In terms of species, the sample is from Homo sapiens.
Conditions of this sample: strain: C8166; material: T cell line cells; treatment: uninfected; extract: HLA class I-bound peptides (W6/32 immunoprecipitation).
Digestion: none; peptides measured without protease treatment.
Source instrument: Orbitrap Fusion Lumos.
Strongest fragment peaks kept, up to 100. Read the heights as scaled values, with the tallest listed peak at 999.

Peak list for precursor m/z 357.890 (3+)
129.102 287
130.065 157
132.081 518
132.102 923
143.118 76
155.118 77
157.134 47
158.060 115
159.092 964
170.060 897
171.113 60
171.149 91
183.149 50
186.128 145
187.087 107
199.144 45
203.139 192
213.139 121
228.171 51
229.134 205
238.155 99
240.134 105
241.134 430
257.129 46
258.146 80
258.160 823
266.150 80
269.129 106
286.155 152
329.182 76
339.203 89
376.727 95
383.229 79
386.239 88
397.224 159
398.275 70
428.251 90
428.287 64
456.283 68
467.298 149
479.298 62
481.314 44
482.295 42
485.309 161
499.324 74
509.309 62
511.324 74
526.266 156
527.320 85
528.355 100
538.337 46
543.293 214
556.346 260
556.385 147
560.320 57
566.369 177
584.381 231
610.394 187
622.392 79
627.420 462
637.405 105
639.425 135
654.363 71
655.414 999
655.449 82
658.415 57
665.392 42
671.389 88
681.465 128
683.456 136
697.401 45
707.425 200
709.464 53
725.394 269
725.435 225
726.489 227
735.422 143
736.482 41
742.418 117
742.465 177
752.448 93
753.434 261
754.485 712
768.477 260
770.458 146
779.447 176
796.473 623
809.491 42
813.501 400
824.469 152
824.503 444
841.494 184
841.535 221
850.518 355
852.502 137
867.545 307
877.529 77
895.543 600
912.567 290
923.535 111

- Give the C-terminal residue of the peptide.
  Leucine or isoleucine (L/I).

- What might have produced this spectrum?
  WVKEKVVAL
Chance of being right: 0.99
Close rivals: none close

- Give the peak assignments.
  132.102: y1
203.139: y2
658.415: y6
286.155: b2
543.293: b4
671.389: b5
770.458: b6
397.224: b3-NH3
526.266: b4-NH3
654.363: b5-NH3
752.448: b6-H2O
753.434: b6-NH3
376.727: b6-H2O++
852.502: b7-NH3
923.535: b8-NH3
258.160: a2
742.465: a6
386.239: int KEK
398.275: int KVVA
456.283: int EKVV
485.309: int VKEK
159.092: immonium W

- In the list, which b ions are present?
  b2, b4, b5 and b6.

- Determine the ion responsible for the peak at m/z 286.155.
  The peak at m/z 286.155 comes from b2, that is, the first 2 residues (WV), charge 1+.